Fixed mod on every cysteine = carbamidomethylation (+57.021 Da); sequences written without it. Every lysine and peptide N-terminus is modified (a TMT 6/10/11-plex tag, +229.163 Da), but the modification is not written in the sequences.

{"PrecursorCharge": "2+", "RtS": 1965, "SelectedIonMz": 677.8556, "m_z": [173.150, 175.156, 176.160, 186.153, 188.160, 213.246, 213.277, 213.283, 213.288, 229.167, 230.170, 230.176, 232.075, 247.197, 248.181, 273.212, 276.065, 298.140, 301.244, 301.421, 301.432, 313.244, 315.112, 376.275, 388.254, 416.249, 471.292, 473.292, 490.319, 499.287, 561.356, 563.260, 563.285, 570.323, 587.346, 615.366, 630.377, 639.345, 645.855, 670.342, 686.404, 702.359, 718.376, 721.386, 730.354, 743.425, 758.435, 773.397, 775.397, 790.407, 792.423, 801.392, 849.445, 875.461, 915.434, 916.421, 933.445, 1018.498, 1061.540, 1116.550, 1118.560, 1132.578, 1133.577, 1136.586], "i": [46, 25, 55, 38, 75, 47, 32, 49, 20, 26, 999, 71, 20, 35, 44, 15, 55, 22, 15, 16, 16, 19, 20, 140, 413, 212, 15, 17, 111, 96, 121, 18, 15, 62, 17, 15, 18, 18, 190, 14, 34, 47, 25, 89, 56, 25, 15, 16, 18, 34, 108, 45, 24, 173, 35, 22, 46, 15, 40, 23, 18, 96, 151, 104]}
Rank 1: WM[+15.9949]ACANK
Probability correct: 99%
PTMs: oxidation on M2
Molecular formula: C53[13C]8H97N13[15N]2O15S2
Monoisotopic mass: 1353.6939 Da
Intensity explained: 64%
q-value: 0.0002
Assignments:
230.170	whole tag
376.275	y1+
388.254	a1+
416.249	b1+
473.292	y2-NH3+
490.319	y2+
499.287	b2-CH4SO+
561.356	y3+
563.285	b2+
570.323	b3-CH4SO+
645.855	prec-CH4SO++
721.386	y4+
730.354	b4-CH4SO+
775.397	y5-NH3+
792.423	y5+
801.392	b5-CH4SO+
875.461	y6-CH4SO+
915.434	b6-CH4SO+

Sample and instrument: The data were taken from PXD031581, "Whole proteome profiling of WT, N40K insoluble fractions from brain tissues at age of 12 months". Sampled organism(s): Mus musculus. Conditions of this sample: run type: fraction series; material: hippocampus; time: 12 months of age; extract: RIPA-insoluble fraction (8 M urea, 2% SDS); tmt mix: wild type and N40K transgenic; fraction: 30. The protease here was trypsin. These are HCD spectra acquired on Q Exactive HF.